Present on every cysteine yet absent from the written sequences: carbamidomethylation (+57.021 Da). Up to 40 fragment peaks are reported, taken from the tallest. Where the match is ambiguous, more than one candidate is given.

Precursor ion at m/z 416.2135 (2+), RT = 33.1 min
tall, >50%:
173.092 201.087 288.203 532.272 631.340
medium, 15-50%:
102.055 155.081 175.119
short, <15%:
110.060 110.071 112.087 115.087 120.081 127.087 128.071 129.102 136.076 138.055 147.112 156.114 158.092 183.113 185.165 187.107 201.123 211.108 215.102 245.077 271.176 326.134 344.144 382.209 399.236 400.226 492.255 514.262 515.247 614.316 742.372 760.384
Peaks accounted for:
- y1, 175.119
- y2, 288.203
- y4, 532.272
- y5, 631.340
- y6, 760.384
- b2, 201.087
- y1-NH3, 158.092
- y2-NH3, 271.176
- y3-H2O, 399.236
- y4-H2O, 514.262
- y4-NH3, 515.247
- y5-NH3, 614.316
- y6-H2O, 742.372
- a2, 173.092
- internal-VD-CO, 187.107
- internal-VD, 215.102
- internal-DE, 245.077
- internal-EVD-H2O, 326.134
- internal-EVD, 344.144
- immonium E, 102.055
- immonium R-NH3, 112.087
Best match: AEVDELR
Confidence: 99%
Mods: none
Chemical formula: C34H58N10O14
Monoisotopic mass: 830.4134 Da
Mass error: -1.1 ppm
Bond coverage: 5 of 6
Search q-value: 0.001
Organism: Homo sapiens

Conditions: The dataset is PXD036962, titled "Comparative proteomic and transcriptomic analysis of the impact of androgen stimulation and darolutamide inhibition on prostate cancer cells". Origin (species): Homo sapiens. The sample: strain: VCaP; material: prostate cancer cell line. The proteins underwent trypsin digestion. The instrument in this experiment was Q Exactive Plus; ions were fragmented by HCD.